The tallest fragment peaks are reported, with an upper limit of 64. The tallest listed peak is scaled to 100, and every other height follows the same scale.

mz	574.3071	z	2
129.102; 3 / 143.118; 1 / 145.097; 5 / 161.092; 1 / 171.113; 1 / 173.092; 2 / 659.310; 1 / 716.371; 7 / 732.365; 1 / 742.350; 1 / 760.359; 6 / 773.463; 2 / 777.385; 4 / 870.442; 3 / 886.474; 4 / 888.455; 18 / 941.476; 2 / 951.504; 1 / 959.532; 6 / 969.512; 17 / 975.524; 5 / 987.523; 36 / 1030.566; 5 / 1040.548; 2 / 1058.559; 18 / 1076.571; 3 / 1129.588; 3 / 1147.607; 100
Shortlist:
#1 TASDRQTKVAA - 0.99
Mods: none
Chemical formula: C46H82N16O18
Calculated mass: 1146.5993 Da
Error: +0.3 ppm
Intensity explained: 89%
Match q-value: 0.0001
Source protein: DNA-dependent protein kinase catalytic subunit (PRKDC, P78527)
Location: 920-930
Taxon: Homo sapiens
Neutral mass: 1146.600 Da
Order taken from the database: T1-A2, S3-D4, R5-Q6
Peak assignments:
129.102; 3 "none" / 143.118; 1 "VA-CO internal" / 145.097; 5 "a2" / 161.092; 1 "y2" / 171.113; 1 "VA internal" / 173.092; 2 "b2" / 659.310; 1 "b6" / 716.371; 7 "none" / 732.365; 1 "a7" / 742.350; 1 "b7-H2O" / 760.359; 6 "b7" / 773.463; 2 "y7" / 777.385; 4 "none" / 870.442; 3 "b8-H2O" / 886.474; 4 "none" / 888.455; 18 "b8" / 941.476; 2 "none" / 951.504; 1 "none" / 959.532; 6 "a9" / 969.512; 17 "b9-H2O" / 975.524; 5 "y9" / 987.523; 36 "b9" / 1030.566; 5 "a10" / 1040.548; 2 "b10-H2O" / 1058.559; 18 "b10" / 1076.571; 3 "none" / 1129.588; 3 "none" / 1147.607; 100 "precursor"

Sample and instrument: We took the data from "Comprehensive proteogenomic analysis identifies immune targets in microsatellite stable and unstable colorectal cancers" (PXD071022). The sample material stems from Homo sapiens. The sample: material: primary tumor tissue (colon); clinical group: colorectal adenocarcinoma; extract: HLA class I peptides (W6/32 immunoprecipitation). Sample preparation did not include digestion with a protease. MS/MS acquired on Orbitrap Ascend.